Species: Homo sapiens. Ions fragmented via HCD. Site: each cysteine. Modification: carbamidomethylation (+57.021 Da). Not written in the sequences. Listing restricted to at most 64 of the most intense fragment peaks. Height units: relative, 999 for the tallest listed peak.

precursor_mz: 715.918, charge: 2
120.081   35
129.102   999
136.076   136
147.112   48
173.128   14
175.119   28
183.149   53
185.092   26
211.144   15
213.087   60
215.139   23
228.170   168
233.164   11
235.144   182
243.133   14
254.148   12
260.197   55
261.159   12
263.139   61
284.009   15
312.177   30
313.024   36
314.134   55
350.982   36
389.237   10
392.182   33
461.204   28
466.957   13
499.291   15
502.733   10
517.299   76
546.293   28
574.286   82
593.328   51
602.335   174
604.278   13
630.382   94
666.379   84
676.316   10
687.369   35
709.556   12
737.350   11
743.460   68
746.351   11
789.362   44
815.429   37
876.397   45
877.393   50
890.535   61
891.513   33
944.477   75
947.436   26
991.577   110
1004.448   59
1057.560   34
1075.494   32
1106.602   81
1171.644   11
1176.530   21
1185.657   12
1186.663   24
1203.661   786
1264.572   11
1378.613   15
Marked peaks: 147.11: y1, 260.20: y2, 389.24: y3, 517.30: y4, 630.38: y5, 743.46: y6, 890.54: y7, 991.58: y8, 1106.60: y9, 1203.66: y10, 602.34: y10²⁺, 666.38: y11²⁺, 228.17: b2, 1171.64: b10, 129.10: y1-H2O, 499.29: y4-H2O, 1185.66: y10-H2O, 593.33: y10-H2O²⁺, 211.14: b2-NH3, 185.09: PD-CO internal, 213.09: PD internal, 215.14: EI-CO internal, 233.16: FL-CO internal, 243.13: EI internal, 261.16: FL internal, 314.13: PDT internal, 461.20: PDTF internal, 574.29: PDTFL internal, 687.37: PDTFLI internal, 120.08: immonium F
First choice: VKPDTFLIQEIK, 99%
Calculated mass: 1429.8181 Da
Bond coverage: 11 of 11